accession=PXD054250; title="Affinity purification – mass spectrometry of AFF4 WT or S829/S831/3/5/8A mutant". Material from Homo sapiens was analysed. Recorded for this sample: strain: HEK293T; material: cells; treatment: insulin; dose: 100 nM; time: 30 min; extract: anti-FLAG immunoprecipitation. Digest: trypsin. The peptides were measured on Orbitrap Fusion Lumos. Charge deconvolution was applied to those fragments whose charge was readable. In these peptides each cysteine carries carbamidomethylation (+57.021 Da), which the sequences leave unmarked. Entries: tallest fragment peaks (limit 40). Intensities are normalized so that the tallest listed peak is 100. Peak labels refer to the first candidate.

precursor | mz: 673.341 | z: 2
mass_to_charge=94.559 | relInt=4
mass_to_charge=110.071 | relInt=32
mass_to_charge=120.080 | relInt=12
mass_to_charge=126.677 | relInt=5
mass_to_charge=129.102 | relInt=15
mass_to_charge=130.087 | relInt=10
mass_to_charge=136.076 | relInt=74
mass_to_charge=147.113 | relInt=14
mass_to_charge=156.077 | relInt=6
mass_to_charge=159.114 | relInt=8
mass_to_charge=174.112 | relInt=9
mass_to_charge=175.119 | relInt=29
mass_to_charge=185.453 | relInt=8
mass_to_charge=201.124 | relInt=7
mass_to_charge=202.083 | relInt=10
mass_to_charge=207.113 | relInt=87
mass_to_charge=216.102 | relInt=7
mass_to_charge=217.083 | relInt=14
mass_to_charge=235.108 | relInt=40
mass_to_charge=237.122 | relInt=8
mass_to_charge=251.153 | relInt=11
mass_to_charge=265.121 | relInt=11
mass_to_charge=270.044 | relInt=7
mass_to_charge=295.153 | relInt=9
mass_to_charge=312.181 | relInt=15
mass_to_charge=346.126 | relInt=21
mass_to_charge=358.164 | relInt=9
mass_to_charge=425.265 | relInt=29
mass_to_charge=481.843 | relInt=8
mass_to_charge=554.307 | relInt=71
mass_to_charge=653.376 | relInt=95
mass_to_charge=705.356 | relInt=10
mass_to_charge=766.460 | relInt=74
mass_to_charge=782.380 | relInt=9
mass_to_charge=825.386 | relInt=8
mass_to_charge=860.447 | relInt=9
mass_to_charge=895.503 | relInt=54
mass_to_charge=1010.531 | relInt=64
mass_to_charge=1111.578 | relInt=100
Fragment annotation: 1111.58 -> y9 | 653.38 -> y5 | 207.11 -> a2 | 766.46 -> y6 | 136.08 -> imm. Y | 554.31 -> y4 | 1010.53 -> y8 | 895.50 -> y7 | 235.11 -> b2 | 110.07 -> imm. H | 425.27 -> y3 | 175.12 -> y1 | 346.13 -> internal TDE | 312.18 -> y2 | 217.08 -> internal TD | 265.12 -> internal YT | 251.15 -> internal LH | 295.15 -> y2-NH3 | 358.16 -> internal DEL | 237.12 -> internal YT-CO
Candidates, best first:
#1 AYTDELVELHR 99%
Molecular formula: C59H92N16O20
Theoretical neutral mass: 1344.6674 Da
Explained intensity: 84%
Backbone bonds with an ion: 9 of 10
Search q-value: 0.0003
Protein match: Protein ENL (MLLT1, Q03111)
Residues: 494-504
Species: Homo sapiens
Neutral mass: 1344.667 Da
Order not fixed by the main ion series: A1-Y2